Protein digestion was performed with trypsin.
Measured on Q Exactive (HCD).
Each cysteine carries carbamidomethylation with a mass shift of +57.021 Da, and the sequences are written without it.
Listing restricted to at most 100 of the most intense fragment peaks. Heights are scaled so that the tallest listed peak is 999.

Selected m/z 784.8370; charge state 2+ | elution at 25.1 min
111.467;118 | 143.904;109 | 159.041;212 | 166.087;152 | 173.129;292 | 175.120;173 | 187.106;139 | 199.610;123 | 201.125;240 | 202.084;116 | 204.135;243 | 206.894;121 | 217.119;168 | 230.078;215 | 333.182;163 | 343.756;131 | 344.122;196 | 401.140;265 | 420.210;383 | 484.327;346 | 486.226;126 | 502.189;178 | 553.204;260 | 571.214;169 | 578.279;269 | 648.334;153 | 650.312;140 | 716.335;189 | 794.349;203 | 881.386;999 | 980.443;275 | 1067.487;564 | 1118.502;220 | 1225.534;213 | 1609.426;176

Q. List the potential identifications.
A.
- [Carbamyl]-DANGTSVSSESASEGK 90%

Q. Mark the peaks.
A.
159.04  b1
187.11  y2-NH3
202.08  a2
204.14  y2
230.08  b2
333.18  y3
344.12  b3
401.14  b4
420.21  y4
502.19  b5
571.21  b6-H2O
578.28  y6
794.35  y8
881.39  y9
980.44  y10
1067.49  y11
1225.53  y13

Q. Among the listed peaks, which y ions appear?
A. y2, y3, y4, y6, y8, y9, y10, y11 and y13.

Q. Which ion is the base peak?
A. m/z 881.386 is labelled y9, which refers to the last 9 residues (SSESASEGK), charge 1+.

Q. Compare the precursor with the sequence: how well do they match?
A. m/z (calc) = 784.8372; error = -0.2 ppm.